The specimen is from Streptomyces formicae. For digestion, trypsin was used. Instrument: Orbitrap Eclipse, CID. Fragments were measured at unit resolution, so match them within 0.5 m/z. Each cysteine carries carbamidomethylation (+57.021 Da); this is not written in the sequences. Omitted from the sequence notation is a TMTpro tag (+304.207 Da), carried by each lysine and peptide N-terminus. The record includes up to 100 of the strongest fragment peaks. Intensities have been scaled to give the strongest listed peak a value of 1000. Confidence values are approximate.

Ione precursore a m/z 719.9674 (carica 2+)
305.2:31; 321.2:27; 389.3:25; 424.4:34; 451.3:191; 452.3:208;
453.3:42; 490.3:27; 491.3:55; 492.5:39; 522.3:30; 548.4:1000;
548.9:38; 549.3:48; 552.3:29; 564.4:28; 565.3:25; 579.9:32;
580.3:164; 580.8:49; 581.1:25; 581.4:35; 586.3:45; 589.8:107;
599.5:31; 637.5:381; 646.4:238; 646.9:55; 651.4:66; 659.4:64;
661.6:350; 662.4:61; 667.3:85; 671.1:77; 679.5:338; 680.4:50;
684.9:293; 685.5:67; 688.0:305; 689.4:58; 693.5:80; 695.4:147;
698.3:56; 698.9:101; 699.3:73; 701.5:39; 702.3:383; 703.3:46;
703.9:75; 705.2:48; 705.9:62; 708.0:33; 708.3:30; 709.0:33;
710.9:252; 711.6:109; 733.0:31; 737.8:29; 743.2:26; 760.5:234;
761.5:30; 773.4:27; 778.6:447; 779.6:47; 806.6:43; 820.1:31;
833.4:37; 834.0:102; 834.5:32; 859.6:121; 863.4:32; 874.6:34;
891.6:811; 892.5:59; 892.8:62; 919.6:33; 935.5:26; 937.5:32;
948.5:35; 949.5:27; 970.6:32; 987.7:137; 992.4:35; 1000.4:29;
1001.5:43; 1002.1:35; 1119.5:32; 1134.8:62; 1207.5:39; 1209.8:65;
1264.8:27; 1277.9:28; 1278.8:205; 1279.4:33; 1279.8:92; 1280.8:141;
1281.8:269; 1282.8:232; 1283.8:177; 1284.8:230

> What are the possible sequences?
FQVVLPK
Match confidence: confident

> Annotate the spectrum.
451.3 y1 | 548.4 y2 | 661.6 y3 | 760.5 y4 | 859.6 y5 | 987.7 y6 | 452.3 b1 | 580.3 b2 | 679.5 b3 | 778.6 b4 | 891.6 b5 | 874.6 b5-NH3 | 424.4 a1 | 552.3 a2 | 651.4 a3 | 710.9 precursor-H2O²⁺ | 453.3 b1+i | 680.4 b3+i | 779.6 b4+i | 892.5 b5+i

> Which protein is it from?
Putative lipoprotein (KY5_3817c, A0A291QBK1), residues 91 to 97.

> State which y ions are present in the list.
y1, y2, y3, y4, y5 and y6.

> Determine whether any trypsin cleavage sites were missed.
There are none.

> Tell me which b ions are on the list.
b1, b2, b3, b4 and b5.